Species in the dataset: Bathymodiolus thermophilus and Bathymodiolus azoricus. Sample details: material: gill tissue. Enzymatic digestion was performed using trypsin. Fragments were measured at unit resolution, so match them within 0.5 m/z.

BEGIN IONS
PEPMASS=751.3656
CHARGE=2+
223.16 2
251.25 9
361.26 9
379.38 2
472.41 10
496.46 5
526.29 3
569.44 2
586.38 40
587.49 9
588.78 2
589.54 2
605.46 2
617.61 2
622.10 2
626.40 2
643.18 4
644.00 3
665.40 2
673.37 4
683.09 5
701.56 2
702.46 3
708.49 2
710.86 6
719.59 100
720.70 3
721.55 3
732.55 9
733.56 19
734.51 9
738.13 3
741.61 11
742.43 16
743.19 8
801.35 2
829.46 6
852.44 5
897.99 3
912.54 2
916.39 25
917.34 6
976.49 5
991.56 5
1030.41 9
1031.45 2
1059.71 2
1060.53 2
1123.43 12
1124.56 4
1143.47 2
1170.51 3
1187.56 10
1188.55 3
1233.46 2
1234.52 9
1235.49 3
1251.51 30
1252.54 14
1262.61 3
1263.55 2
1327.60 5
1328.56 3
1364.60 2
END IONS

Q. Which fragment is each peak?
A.
472.41 → y4
586.38 → y5
829.46 → y7
976.49 → y8
1123.43 → y9
1251.51 → y10
1364.60 → y11
683.09 → y11(2+)
251.25 → b2
526.29 → b4
673.37 → b5
801.35 → b6
916.39 → b7
1030.41 → b8
1327.60 → b11
1234.52 → y10-NH3
361.26 → b3-H2O
223.16 → a2
742.43 → precursor-H2O(2+)
587.49 → y5+i
917.34 → b7+i
1031.45 → b8+i
1124.56 → y9+i
1235.49 → y10-NH3+i
1252.54 → y10+i
1328.56 → b11+i

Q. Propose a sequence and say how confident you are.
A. HIQFM(+15.99)QDNPTVR [near certain, 99%]

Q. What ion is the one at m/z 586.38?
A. The signal at m/z 586.38 is annotated y5: the last 5 residues (NPTVR), charge 1+.

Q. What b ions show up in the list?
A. b2, b4, b5, b6, b7, b8 and b11.

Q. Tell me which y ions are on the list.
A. y4, y5, y7, y8, y9, y10 and y11.